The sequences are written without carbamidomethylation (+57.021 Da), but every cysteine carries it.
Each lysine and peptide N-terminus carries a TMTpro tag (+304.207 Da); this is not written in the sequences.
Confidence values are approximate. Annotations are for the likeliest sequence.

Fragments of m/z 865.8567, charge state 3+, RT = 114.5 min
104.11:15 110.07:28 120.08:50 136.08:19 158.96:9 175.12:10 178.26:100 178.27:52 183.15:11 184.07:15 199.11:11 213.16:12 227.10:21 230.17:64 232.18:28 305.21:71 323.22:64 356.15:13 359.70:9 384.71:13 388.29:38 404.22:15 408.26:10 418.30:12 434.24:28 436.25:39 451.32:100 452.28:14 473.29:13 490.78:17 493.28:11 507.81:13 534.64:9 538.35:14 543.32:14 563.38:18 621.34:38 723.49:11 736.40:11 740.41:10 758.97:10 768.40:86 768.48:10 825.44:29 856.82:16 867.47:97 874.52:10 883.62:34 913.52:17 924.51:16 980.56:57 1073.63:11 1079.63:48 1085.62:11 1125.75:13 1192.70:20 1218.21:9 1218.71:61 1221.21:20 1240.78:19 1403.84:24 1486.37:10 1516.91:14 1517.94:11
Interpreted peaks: y1 = 451.32, y2 = 883.62, y4 = 1125.75, y4(2+) = 563.38, y5 = 1240.78, y6 = 1403.84, y7 = 1516.91, y7(2+) = 758.97, b1 = 436.25, b2 = 493.28, b4 = 621.34, b5 = 768.40, b6 = 867.47, b7 = 980.56, b8 = 1079.63, b9 = 1192.70, a1 = 408.26, a5 = 740.41, int(VL) = 213.16, immonium F = 120.08, immonium Y = 136.08, tag ion = 305.21
Suggested sequence: MGGAFVLVLYDEIKK (99%)
Chemical formula: C103[13C]21H202N20[15N]6O30S
Error: +6.0 ppm
Peptide ends: one end was not made by the enzyme
Order not fixed by the main ion series: G3-A4, E12-I13

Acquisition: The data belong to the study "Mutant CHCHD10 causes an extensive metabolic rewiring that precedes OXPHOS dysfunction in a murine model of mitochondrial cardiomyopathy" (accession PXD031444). Taxon: Mus musculus. Digestion enzyme: trypsin. Recorded with HCD fragmentation (instrument: Orbitrap Fusion Lumos).